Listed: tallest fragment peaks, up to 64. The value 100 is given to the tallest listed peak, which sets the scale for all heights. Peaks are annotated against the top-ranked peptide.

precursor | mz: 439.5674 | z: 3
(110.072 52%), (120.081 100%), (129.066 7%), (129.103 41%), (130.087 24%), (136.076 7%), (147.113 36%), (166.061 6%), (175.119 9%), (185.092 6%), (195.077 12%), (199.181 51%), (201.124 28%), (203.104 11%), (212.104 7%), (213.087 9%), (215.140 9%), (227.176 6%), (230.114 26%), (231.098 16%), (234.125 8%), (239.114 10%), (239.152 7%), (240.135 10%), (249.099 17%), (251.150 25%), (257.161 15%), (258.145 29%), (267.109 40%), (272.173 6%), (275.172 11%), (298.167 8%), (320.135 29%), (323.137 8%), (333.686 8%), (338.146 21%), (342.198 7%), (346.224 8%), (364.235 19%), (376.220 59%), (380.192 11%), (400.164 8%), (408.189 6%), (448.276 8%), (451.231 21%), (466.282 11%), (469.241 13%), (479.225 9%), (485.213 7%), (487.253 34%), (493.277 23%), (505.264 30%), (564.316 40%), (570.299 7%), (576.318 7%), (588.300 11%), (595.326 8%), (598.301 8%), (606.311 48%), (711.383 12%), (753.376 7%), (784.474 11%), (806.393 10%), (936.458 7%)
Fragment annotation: {"y1 +K": 147.11, "y2 +Q": 275.17, "y3 +T": 376.22, "y4 +E": 505.26, "y5 +T": 606.31, "y6 +F": 753.38, "b2 +LI": 227.18, "b3 +H": 364.24, "b4 +E": 493.28, "b5 +A": 564.32, "b6 +F": 711.38, "y1-H2O": 129.10, "y1-NH3": 130.09, "y2-H2O": 257.16, "y2-NH3": 258.15, "y4-H2O": 487.25, "y5-H2O": 588.30, "b3-H2O": 346.22, "a2": 199.18, "internal-TE-CO": 203.10, "internal-TQ-H2O": 212.10, "internal-TE-H2O": 213.09, "internal-TQ": 230.11, "internal-TE": 231.10, "internal-HE-CO": 239.11, "internal-HE-H2O": 249.10, "internal-IH": 251.15, "internal-HE": 267.11, "internal-HEA-H2O": 320.14, "internal-HEA": 338.15, "internal-IHE": 380.19, "internal-IHEA": 451.23, "internal-HEAF": 485.21, "immonium H": 110.07, "immonium F": 120.08}
Proposed peptide: LIHEAFTETQK
ID confidence: 0.99
Runners-up: n/a
Modified residues: none | Calculated monoisotopic mass: 1315.6772 Da | Precursor mass error: +2.4 ppm | Backbone bonds with an ion: 9 of 10 | Protein: Protein Smaug homolog 1 (SAMD4A, Q9UPU9)

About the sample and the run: The biological material was derived from Homo sapiens. The data were collected using HCD fragmentation.